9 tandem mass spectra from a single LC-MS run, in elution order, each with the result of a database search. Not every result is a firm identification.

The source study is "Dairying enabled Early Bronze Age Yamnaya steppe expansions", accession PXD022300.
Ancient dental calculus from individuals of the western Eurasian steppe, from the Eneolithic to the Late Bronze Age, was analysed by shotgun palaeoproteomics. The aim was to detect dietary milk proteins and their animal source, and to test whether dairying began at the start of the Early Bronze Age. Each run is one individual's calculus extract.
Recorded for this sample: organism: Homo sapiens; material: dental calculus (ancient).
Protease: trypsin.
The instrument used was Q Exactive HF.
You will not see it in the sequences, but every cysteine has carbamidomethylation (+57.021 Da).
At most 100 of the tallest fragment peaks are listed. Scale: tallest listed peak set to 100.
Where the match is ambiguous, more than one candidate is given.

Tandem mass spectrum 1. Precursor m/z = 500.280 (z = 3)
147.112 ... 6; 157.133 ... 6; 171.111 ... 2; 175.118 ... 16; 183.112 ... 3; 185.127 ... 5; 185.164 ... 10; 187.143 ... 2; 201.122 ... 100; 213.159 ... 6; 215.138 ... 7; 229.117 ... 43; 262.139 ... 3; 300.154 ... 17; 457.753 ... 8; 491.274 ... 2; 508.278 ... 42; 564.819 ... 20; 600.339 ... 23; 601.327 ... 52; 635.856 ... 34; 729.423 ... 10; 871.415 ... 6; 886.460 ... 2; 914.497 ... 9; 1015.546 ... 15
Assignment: DLAAITGQKPQ[+0.9840]VTR
Estimated confidence: probable
Other candidates: none in contention
Modified residues: deamidation on Q11
Matched intensity: 91%
Order taken from the database: D1-L2, G7-Q8, P10-T13
Assigned peaks:
175.118	y1 +R
601.327	y5
729.423	y6 +K
914.497	y8 +GQ
457.753	y8++
1015.546	y9 +T
508.278	y9++
564.819	y10++ +I
600.339	y11++ +A
635.856	y12++ +A
229.117	b2 +DL
300.154	b3 +A
201.122	a2
157.133	int LA-CO
185.127	int LA
187.143	int IT-CO
215.138	int IT

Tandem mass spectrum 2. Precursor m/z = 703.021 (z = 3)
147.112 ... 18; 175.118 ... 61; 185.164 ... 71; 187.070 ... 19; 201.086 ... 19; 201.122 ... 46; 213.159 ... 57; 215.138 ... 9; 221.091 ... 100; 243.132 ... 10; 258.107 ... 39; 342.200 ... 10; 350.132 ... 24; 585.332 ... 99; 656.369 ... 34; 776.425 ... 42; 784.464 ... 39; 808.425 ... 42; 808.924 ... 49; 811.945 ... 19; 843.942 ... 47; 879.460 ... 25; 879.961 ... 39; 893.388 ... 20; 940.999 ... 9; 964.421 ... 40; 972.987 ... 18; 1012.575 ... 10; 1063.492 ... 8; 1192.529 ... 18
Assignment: YGQ[+0.9840]AATQQM[+15.9949]VLDKAPEIAR
Estimated confidence: probable
Other candidates: none in contention
Modified residues: deamidation on Q3 and oxidation on M9
Matched intensity: 82%
Order taken from the database: Y1-G2, T6-V10, L11-D12, P15-A18
Assigned peaks:
175.118	y1 +R
585.332	y5
656.369	y6 +A
784.464	y7 +K
1012.575	y9 +LD
808.425	y14++
843.942	y15++ +A
879.460	y16++ +A
221.091	b2 +YG
350.132	b3 +Q[+0.9840]
776.425	y14-CH4SO++
811.945	y15-CH4SO++
185.164	int VL-CO
187.070	int GQ[+0.9840]
201.086	int Q[+0.9840]A
213.159	int VL
215.138	int EI-CO
243.132	int EI
258.107	int GQ[+0.9840]A
808.924	y14++ isotope
879.961	y16++ isotope

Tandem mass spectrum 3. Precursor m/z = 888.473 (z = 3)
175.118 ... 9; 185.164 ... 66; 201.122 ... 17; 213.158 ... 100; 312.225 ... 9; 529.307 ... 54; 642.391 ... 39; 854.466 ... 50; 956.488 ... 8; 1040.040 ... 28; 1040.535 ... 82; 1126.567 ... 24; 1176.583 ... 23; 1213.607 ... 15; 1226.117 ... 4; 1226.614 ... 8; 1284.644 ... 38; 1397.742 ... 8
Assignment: VLVTGNPANTN[+0.9840]ALIASSNAPDIPKER
Estimated confidence: possible
Other candidates: VLVTGNPAN[+0.9840]TNALIASSNAPDIPKER, unlikely; VLVTGN[+0.9840]PANTNALIASSNAPDIPKER, unlikely
Assigned peaks under the best match:
175.118	y1 +R
529.307	y4 +PKE
642.391	y5 +I
854.466	y7 +PD
1126.567	y10 +SNA
1213.607	y11 +S
1284.644	y12 +A
956.488	y18++
1040.535	y20++ +PA
1176.583	y23++ +TGN
1226.117	y24++ +V
213.158	b2 +VL
312.225	b3 +V
185.164	a2
201.122	int VT
1226.614	y24++ isotope

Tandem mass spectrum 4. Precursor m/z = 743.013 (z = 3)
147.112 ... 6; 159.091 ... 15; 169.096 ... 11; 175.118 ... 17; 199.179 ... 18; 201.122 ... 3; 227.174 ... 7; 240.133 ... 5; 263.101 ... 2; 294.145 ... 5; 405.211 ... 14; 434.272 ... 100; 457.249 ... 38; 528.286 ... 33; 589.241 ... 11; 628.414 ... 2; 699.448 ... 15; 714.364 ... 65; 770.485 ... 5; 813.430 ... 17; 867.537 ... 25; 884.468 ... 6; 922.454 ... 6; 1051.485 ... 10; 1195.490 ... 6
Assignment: YSGPM[+15.9949]GEVEGTAFAVWAPNAR selected as M+1
Estimated confidence: likely
Other candidates: YSGP[+15.9949]MGEVEGTAFAVWAPNAR selected as M+1, unlikely
Assigned peaks under the best match:
175.118	y1 +R
457.249	y4 +PNA
528.286	y5 +A
714.364	y6 +W
813.430	y7 +V
884.468	y8 +A
1195.490	b12
169.096	int AP
159.091	imm W

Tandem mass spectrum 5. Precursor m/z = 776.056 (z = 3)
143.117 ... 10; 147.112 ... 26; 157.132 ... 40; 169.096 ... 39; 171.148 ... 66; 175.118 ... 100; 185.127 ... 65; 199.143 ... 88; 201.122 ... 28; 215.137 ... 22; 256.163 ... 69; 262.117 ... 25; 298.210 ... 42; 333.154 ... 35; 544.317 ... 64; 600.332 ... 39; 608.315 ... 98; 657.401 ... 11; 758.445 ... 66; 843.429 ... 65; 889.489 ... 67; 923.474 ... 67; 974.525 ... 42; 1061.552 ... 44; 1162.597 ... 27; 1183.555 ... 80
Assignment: KGGFAFPAIN[+0.9840]CTSSETINAALR
Estimated confidence: likely
Other candidates: KGGFAFPAINCTSSETINAALR selected as M+1, unlikely
Assigned peaks under the best match:
175.118	y1 +R
544.317	y5
657.401	y6 +I
758.445	y7 +T
974.525	y9 +SE
1061.552	y10 +S
1162.597	y11 +T
608.315	b6
889.489	b9 +PAI
169.096	b2-NH3
157.132	int AI-CO
185.127	int AI
215.137	int TI
256.163	int AAL
262.117	int GGF
333.154	int GGFA

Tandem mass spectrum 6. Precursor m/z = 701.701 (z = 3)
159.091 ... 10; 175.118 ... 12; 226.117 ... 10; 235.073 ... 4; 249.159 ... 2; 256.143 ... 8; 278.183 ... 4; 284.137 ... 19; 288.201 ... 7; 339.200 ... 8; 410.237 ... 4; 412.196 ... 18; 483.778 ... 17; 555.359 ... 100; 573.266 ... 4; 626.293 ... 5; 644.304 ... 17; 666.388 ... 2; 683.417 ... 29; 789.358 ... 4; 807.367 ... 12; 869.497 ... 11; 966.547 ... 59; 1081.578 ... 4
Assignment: M[+15.9949]SPQLAYLTDPWQPAVLR selected as M+1
Estimated confidence: confident
Other candidates: none in contention
Modified residues: oxidation on M1
Matched intensity: 100%
Order taken from the database: M1-S2, P3-L5, L8-T9, P14-V16
Assigned peaks:
175.118	y1 +R
288.201	y2 +L
555.359	y5 +PAV
278.183	y5++
683.417	y6 +Q
869.497	y7 +W
966.547	y8 +P
483.778	y8++
1081.578	y9 +D
235.073	b2 +M[+15.9949]S
573.266	b5 +PQL
644.304	b6 +A
807.367	b7 +Y
666.388	y6-NH3
626.293	b6-H2O
789.358	b7-H2O
226.117	int PQ
256.143	int PW-CO
284.137	int PW
339.200	int PQL
410.237	int PQLA
412.196	int PWQ
159.091	imm W

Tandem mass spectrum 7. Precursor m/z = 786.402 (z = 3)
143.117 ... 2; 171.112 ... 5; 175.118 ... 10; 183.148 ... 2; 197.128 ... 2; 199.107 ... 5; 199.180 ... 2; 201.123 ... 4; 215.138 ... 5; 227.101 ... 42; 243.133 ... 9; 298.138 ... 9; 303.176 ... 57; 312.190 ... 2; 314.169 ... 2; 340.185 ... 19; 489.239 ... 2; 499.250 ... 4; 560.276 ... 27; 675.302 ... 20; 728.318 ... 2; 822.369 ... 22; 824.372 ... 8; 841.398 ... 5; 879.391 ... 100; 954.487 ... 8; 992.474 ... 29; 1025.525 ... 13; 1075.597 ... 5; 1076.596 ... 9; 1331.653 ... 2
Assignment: AVDNVNDIIAPEIIGFDAADQR selected as M+1
Estimated confidence: confident
Other candidates: none in contention
Modified residues: none
Matched intensity: 93%
Order taken from the database: A1-V2, D3-V5, N6-D7, P11-I13, A19-D20
Assigned peaks:
175.118	y1 +R
303.176	y2 +Q
489.239	y4 +AD
560.276	y5 +A
675.302	y6 +D
822.369	y7 +F
879.391	y8 +G
992.474	y9 +I
1331.653	y12 +PEI
171.112	b2 +AV
499.250	b5 +DNV
728.318	b7 +ND
841.398	b8 +I
954.487	b9 +I
1025.525	b10 +A
824.372	b8-NH3
143.117	a2
199.107	int PE-CO
215.138	int EI-CO
227.101	int PE
243.133	int EI
298.138	int APE
340.185	int PEI

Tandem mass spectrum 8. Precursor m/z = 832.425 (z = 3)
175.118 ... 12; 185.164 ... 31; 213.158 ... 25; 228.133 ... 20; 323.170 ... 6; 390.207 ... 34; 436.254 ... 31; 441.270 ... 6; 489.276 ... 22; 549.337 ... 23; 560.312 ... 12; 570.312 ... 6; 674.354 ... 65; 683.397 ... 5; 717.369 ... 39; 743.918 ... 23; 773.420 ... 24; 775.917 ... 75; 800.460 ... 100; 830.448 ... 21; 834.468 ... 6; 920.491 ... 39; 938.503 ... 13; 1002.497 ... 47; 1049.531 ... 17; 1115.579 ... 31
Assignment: VIIDLEPTEAGSGYEFVNAVTGGR selected as M+1
Estimated confidence: probable
Other candidates: none in contention
Modified residues: none
Matched intensity: 40%
Order taken from the database: V1-I2, I3-D4, L5-E6, P7-Y14, T21-G23
Assigned peaks:
175.118	y1 +R
390.207	y4 +TGG
489.276	y5 +V
560.312	y6 +A
674.354	y7 +N
773.420	y8 +V
920.491	y9 +F
1049.531	y10 +E
213.158	b2 +VI
441.270	b4 +ID
683.397	b6 +LE
185.164	a2

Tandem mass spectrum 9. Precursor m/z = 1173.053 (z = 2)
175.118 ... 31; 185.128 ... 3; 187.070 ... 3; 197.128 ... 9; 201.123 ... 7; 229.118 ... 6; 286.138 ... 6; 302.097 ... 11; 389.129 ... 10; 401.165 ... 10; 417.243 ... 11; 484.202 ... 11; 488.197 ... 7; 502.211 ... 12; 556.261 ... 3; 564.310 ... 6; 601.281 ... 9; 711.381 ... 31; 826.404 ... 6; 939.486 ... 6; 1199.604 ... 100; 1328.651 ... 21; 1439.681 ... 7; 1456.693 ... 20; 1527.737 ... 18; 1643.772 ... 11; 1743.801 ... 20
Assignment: LSN[+0.9840]GEVTDAQEPYLDFFLER selected as M+1
Estimated confidence: probable
Other candidates: none in contention
Modified residues: deamidation on N3
Matched intensity: 92%
Order taken from the database: L1-S2, N3-E5, T7-D8, P12-Y13, L18-E19
Assigned peaks:
175.118	y1 +R
417.243	y3 +LE
564.310	y4 +F
711.381	y5 +F
826.404	y6 +D
939.486	y7 +L
1199.604	y9 +PY
1328.651	y10 +E
1456.693	y11 +Q
1527.737	y12 +A
1743.801	y14 +TD
201.123	b2 +LS
502.211	b5 +N[+0.9840]GE
601.281	b6 +V
1439.681	y11-NH3
484.202	b5-H2O
187.070	int GE
229.118	int EV
286.138	int GEV
302.097	int N[+0.9840]GE
389.129	int SN[+0.9840]GE
401.165	int N[+0.9840]GEV